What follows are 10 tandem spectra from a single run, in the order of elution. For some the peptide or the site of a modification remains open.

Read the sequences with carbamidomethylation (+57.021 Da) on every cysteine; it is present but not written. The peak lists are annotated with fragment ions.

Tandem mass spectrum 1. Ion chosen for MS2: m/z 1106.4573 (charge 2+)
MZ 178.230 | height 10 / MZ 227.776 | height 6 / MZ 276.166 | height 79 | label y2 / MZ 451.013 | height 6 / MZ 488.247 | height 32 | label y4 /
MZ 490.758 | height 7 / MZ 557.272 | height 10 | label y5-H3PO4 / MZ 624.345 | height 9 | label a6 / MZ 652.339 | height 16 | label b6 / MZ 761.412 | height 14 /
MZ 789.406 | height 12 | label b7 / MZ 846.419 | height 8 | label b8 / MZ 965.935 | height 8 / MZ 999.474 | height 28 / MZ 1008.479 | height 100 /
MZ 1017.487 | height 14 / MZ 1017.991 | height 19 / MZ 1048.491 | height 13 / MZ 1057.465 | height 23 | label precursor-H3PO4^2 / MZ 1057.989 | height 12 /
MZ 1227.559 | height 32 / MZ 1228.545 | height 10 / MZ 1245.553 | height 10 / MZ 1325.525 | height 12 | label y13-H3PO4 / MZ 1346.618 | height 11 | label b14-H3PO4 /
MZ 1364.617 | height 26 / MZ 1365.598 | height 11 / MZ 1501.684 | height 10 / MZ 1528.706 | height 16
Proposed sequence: LSQSVHHGASS(ph)EGSLS(ph)PDTR
Confidence in the match: very low
Other contenders: LSQSVHHGAS(ph)SEGSLS(ph)PDTR, very low; LSQSVHHGASSEGS(ph)LS(ph)PDTR, very low
These differ only in where the modification sits.
Neutral mass: 2210.900 Da

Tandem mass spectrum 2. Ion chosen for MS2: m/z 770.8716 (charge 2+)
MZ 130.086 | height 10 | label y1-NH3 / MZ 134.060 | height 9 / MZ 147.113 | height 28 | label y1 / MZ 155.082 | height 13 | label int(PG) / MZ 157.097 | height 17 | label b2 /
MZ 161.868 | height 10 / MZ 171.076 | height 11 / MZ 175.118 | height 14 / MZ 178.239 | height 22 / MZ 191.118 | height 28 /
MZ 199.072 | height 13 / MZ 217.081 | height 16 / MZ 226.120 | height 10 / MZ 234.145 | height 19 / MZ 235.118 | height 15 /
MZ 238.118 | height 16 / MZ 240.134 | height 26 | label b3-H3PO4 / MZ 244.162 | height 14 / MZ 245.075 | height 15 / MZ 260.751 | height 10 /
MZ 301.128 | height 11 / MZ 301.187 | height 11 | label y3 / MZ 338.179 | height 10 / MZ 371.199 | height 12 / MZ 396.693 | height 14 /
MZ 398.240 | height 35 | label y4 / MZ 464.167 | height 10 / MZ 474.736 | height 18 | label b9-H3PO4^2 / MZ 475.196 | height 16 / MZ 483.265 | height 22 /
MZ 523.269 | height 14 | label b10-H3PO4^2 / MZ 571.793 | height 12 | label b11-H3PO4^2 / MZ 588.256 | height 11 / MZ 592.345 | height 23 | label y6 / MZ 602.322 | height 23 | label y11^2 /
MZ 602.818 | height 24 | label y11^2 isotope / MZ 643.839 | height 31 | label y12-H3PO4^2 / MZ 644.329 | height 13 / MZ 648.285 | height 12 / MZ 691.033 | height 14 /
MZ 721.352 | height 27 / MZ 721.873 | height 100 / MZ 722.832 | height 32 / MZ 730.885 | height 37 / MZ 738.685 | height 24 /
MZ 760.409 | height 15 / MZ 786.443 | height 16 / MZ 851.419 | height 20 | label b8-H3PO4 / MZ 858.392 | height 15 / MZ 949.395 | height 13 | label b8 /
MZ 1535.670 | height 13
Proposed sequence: VGT(ph)PTRPCPPPPGK
Confidence in the match: very high
Theoretical neutral mass: 1539.7269 Da
Intensity explained: 33%
Bond coverage: 6 of 13
Neutral mass: 1539.729 Da

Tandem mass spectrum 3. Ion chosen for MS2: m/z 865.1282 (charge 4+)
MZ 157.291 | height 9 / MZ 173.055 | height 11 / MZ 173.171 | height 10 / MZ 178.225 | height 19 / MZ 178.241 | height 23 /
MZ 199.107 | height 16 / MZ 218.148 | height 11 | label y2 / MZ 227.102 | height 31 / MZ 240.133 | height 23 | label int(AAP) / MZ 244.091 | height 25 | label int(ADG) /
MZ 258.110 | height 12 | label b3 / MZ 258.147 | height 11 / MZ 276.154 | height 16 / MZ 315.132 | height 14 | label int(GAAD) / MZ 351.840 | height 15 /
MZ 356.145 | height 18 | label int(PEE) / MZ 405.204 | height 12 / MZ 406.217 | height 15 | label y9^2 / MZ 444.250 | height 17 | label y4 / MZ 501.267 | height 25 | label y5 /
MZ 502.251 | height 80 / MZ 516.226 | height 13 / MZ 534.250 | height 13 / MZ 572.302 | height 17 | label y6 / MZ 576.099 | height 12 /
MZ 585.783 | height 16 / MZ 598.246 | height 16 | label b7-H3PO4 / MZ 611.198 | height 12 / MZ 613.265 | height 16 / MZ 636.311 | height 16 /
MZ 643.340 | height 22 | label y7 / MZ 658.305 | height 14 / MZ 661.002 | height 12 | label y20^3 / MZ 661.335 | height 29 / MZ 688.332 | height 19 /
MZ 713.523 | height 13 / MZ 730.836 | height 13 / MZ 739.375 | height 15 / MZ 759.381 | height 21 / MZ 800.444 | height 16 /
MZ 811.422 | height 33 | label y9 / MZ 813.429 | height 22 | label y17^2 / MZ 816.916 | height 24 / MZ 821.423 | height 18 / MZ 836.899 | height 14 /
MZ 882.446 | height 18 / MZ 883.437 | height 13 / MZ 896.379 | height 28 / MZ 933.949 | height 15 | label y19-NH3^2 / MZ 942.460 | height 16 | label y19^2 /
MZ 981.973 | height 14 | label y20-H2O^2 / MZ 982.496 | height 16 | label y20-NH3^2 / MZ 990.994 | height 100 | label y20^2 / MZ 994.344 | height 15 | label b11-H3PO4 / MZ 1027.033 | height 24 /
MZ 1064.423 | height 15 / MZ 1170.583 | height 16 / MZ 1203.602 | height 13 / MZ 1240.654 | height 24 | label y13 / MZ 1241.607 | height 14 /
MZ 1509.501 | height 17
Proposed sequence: AGEAS(ph)AES(ph)TGAADGAAPEEGEAKKTEAPAAAGPEAK
Confidence in the match: low
Other contenders: AGEAS(ph)AEST(ph)GAADGAAPEEGEAKKTEAPAAAGPEAK, very low; AGEASAES(ph)T(ph)GAADGAAPEEGEAKKTEAPAAAGPEAK, very low
These differ only in where the modification sits.
Neutral mass: 3456.484 Da

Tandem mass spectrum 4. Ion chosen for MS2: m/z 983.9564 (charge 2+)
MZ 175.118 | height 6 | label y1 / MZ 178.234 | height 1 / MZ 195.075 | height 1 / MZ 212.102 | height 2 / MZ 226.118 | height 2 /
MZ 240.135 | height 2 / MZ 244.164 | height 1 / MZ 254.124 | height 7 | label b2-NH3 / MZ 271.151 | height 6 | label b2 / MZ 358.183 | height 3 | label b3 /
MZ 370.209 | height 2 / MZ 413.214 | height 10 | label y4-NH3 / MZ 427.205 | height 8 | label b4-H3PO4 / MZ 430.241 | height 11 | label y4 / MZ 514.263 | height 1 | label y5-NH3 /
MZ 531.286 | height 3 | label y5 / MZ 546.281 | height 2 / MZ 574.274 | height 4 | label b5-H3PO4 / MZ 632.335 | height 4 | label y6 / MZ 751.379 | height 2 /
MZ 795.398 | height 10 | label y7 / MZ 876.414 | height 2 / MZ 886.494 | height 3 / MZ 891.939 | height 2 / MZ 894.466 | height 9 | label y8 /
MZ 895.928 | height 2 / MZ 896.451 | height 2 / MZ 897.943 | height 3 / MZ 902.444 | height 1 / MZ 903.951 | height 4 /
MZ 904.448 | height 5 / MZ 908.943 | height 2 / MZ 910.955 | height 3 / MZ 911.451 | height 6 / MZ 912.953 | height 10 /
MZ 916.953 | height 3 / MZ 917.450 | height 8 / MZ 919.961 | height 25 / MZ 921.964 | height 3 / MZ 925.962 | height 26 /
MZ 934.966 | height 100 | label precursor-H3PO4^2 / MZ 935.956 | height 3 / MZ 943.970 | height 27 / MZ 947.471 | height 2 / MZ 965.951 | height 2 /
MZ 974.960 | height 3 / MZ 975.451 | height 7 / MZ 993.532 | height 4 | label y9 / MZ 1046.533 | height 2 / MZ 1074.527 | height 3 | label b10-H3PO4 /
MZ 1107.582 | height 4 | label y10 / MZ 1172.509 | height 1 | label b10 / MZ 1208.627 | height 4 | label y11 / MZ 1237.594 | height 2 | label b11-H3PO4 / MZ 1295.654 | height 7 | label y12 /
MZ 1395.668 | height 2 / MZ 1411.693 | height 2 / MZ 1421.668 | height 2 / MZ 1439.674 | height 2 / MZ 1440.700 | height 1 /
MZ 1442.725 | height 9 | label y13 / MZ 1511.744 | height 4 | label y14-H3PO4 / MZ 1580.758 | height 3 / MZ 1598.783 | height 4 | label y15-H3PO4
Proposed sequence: NRSS(ph)FSTNVVYTTPGTR
Confidence in the match: very high
Theoretical neutral mass: 1965.8946 Da
Intensity explained: 55%
Bond coverage: 13 of 16
Neutral mass: 1965.898 Da

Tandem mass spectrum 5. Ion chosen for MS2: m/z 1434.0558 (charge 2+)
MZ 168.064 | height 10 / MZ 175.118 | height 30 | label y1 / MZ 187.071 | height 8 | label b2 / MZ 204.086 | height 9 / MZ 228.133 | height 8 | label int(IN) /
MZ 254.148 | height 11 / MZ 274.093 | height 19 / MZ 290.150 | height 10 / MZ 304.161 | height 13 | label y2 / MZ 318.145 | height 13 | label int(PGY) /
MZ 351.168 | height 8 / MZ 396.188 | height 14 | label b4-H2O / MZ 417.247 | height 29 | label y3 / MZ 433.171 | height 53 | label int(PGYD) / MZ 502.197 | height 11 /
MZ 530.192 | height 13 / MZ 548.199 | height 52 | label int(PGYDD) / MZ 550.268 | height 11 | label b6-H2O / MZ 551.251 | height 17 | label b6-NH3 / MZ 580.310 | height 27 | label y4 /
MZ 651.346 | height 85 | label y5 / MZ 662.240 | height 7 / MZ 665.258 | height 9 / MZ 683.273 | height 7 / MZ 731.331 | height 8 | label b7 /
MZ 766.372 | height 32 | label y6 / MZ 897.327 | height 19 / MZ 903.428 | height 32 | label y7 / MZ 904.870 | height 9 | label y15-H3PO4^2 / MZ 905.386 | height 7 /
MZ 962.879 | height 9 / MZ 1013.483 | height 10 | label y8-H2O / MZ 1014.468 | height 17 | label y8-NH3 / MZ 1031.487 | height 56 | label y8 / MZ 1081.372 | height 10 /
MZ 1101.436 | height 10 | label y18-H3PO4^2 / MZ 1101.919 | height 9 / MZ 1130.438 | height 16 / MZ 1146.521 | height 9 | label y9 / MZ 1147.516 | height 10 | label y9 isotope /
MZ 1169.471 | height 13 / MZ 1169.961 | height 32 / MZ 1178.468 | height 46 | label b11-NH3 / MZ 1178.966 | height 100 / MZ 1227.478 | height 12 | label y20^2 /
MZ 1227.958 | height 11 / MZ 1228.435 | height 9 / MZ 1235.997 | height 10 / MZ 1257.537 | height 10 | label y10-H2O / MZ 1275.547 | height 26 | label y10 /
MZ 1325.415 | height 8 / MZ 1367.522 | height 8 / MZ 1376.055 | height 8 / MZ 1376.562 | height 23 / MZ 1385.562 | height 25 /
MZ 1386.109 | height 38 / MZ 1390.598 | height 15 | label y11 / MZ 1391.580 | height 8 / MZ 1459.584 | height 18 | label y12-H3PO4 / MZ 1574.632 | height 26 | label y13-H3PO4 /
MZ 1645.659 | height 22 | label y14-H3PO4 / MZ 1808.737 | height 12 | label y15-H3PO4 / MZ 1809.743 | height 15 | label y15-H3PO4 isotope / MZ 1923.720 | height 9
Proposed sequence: EGINPGYDDYADS(ph)DEDQHDAYLER
Confidence in the match: very high
Theoretical neutral mass: 2866.0879 Da
Intensity explained: 61%
Bond coverage: 14 of 23
Neutral mass: 2866.097 Da

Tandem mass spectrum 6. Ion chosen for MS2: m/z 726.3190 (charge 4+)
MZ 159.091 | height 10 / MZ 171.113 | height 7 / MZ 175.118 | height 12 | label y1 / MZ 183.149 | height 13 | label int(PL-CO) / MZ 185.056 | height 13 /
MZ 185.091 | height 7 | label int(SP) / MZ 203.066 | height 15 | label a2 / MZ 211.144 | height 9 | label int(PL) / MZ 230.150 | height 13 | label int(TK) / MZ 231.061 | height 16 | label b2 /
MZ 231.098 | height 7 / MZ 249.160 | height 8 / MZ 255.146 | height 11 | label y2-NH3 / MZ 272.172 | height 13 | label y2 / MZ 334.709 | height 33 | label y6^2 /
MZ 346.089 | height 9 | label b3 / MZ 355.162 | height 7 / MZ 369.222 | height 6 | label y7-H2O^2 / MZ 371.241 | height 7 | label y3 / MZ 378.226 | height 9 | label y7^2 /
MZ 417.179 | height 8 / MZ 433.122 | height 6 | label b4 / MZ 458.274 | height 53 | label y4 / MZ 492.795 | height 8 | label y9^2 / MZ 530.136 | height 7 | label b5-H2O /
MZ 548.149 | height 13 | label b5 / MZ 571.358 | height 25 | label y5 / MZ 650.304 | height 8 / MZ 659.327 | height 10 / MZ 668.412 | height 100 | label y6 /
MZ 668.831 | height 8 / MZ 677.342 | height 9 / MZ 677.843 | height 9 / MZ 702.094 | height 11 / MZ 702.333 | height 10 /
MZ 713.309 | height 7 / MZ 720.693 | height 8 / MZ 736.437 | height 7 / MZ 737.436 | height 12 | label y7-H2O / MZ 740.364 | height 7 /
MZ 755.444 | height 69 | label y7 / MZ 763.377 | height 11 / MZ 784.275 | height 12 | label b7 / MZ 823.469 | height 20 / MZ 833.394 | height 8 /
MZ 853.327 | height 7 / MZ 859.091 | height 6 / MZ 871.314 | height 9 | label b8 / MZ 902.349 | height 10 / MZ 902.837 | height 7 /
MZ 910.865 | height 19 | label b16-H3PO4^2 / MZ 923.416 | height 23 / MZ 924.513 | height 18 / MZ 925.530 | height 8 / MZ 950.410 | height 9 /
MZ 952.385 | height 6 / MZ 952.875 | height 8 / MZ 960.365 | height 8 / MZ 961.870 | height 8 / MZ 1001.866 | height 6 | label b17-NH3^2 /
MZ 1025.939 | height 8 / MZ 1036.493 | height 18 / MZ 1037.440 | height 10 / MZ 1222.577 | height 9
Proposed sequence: DDDSDVHSPRYSFS(ph)DDTKSPLSVPR
Confidence in the match: very low
Other contenders: DDDSDVHS(ph)PRYSFSDDTKSPLSVPR, very low; DDDSDVHSPRYS(ph)FSDDTKSPLSVPR, very low
These differ only in where the modification sits.
Neutral mass: 2901.247 Da

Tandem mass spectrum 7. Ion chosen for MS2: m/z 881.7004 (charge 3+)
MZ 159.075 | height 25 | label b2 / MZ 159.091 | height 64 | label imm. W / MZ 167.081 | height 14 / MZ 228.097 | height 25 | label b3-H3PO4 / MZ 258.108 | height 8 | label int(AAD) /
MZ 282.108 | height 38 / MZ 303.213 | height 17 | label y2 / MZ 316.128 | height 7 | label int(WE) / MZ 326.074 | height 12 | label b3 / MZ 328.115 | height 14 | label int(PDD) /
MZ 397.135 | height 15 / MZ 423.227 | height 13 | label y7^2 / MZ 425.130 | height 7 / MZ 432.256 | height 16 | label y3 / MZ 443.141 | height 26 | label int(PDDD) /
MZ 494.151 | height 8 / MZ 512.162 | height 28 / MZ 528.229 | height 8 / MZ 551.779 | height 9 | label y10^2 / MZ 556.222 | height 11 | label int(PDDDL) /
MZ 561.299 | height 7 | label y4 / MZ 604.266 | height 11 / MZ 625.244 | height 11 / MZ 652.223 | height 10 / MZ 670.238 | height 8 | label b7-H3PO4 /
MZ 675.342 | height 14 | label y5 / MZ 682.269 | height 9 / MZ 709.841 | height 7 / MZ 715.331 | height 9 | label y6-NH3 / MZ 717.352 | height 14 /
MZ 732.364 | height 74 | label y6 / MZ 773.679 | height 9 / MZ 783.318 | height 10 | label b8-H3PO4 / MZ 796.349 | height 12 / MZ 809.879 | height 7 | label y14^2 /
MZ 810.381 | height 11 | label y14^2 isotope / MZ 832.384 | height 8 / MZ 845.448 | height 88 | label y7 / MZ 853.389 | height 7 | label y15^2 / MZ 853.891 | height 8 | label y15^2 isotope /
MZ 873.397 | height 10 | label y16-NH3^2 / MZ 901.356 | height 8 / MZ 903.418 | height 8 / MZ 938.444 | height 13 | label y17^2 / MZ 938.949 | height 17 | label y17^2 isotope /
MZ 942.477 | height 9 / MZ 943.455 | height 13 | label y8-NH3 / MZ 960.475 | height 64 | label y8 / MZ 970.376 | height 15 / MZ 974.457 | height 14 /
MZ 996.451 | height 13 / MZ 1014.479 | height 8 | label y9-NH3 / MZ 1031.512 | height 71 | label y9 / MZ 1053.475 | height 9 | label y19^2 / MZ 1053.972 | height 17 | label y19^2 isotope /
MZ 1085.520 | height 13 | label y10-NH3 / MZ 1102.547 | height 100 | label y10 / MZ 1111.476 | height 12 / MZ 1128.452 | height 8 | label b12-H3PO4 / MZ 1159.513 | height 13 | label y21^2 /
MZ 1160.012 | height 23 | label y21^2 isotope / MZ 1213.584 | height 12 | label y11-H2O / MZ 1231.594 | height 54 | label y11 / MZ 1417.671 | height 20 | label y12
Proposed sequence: SAS(ph)PDDDLGSSNWEAADLGNEERK
Confidence in the match: very high
Theoretical neutral mass: 2642.0770 Da
Intensity explained: 77%
Bond coverage: 17 of 23
Neutral mass: 2642.079 Da

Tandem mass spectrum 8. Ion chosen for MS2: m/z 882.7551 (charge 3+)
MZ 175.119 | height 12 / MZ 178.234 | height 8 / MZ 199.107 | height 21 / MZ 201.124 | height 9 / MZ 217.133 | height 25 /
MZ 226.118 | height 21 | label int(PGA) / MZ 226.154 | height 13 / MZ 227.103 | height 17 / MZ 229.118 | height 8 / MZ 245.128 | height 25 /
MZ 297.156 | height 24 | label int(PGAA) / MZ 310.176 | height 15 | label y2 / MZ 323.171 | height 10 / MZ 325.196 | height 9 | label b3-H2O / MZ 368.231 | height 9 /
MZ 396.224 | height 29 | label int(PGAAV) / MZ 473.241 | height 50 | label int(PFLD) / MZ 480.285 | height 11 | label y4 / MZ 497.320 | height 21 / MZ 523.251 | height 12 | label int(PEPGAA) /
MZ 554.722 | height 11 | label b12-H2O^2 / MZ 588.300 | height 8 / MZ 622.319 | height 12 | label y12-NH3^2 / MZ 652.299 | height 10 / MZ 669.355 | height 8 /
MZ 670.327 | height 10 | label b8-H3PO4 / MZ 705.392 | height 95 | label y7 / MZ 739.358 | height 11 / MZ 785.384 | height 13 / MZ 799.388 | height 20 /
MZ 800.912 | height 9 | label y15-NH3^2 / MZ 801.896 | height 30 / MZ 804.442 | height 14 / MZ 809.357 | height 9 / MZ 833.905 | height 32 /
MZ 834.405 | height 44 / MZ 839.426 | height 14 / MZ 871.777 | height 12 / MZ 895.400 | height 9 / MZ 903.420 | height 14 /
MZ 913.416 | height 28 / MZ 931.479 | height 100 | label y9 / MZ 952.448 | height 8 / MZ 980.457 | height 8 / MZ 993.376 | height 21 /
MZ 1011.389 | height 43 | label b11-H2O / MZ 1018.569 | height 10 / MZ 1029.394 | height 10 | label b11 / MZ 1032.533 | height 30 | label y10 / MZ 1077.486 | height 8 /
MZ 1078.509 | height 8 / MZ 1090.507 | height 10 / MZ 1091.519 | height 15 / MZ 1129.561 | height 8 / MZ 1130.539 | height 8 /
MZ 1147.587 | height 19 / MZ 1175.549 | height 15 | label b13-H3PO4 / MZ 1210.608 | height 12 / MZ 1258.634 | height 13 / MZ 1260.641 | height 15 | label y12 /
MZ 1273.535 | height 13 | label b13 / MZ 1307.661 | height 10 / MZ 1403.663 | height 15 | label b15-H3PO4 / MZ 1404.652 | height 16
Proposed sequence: RVSGGSGS(ph)SSSPFLDLTPEPGAAVYK
Confidence in the match: very low
Other contenders: RVSGGS(ph)GSSSSPFLDLTPEPGAAVYK, very low; RVS(ph)GGSGSSSSPFLDLTPEPGAAVYK, very low; RVSGGSGSS(ph)SSPFLDLTPEPGAAVYK, very low
These differ only in where the modification sits.
Neutral mass: 2645.243 Da

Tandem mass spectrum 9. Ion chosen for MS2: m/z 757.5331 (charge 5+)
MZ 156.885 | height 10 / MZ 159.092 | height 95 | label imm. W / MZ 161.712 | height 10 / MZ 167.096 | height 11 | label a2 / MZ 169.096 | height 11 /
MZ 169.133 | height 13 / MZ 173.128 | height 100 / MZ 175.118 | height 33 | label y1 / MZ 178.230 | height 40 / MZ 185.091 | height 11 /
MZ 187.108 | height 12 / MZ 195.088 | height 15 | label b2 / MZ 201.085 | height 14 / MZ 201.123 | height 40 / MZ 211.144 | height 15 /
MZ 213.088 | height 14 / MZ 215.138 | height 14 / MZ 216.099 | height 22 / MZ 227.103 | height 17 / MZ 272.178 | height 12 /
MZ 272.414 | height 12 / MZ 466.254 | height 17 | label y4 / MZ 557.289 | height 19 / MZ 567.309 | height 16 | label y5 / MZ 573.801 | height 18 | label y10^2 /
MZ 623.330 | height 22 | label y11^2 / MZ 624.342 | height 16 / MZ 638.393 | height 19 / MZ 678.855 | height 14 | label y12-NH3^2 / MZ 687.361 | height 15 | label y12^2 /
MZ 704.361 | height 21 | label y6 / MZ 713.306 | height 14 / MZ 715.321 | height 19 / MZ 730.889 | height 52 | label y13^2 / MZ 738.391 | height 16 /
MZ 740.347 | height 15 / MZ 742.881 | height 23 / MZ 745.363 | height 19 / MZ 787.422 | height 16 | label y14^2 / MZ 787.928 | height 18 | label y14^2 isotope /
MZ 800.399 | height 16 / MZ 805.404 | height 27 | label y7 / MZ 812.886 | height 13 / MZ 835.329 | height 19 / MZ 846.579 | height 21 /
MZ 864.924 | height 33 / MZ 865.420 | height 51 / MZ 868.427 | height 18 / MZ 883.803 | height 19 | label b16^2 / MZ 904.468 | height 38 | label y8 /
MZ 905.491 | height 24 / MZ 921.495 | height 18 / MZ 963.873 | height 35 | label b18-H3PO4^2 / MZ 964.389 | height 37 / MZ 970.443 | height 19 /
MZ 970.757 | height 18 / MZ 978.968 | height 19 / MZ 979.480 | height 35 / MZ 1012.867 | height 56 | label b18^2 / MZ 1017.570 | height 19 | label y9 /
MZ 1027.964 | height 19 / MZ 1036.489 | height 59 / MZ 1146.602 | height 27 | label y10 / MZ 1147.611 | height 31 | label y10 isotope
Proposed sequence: HGS(ph)YDSLASDHSGQEDEEWLSQVEIVTHTGPHR
Confidence in the match: low
Other contenders: HGSYDS(ph)LASDHSGQEDEEWLSQVEIVTHTGPHR, very low
These differ only in where the modification sits.
Neutral mass: 3782.629 Da

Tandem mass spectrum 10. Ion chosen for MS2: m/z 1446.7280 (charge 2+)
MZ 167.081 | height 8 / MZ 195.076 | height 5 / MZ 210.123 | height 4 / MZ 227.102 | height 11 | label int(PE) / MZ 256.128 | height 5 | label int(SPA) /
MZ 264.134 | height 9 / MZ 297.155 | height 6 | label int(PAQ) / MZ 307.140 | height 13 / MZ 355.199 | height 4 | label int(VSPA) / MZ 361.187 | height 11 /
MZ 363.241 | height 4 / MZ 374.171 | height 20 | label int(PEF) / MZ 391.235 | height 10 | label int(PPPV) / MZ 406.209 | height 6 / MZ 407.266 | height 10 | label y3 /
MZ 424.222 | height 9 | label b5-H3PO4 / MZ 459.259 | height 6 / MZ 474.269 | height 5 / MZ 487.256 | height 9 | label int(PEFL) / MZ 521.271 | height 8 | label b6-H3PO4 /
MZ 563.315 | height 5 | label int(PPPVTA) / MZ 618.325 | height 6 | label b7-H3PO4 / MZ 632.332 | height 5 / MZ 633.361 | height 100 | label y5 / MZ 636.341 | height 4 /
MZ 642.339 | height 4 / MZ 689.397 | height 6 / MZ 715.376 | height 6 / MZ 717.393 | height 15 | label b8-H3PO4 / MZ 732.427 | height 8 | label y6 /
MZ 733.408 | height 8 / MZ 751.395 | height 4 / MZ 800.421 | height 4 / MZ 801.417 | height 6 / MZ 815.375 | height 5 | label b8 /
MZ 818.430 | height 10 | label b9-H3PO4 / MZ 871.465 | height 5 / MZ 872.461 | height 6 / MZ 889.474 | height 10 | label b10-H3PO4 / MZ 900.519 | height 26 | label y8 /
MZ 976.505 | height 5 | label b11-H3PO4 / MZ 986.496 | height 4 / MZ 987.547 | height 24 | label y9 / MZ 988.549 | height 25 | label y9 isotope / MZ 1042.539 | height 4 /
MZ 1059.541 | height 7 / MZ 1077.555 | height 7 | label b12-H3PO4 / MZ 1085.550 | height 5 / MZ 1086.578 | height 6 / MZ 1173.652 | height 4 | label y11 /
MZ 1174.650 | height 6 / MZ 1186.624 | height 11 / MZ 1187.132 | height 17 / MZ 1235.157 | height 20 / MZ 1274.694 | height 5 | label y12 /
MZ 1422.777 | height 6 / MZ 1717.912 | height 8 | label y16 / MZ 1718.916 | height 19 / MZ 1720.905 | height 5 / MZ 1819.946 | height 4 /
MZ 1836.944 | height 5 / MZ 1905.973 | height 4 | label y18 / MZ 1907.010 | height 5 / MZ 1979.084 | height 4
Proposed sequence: VSAS(ph)PPPVTASTPAQFTSVSPAVPEFLK
Confidence in the match: high
Other contenders: VS(ph)ASPPPVTASTPAQFTSVSPAVPEFLK, very low
These differ only in where the modification sits.
Theoretical neutral mass: 2891.4358 Da
Intensity explained: 58%
Bond coverage: 10 of 27
Neutral mass: 2891.441 Da

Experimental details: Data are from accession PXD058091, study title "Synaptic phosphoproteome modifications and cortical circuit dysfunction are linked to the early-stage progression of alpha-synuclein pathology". The sample is from Mus musculus. Digestion of the proteins employed trypsin. Mass spectrometer Orbitrap Fusion Lumos, fragmentation HCD.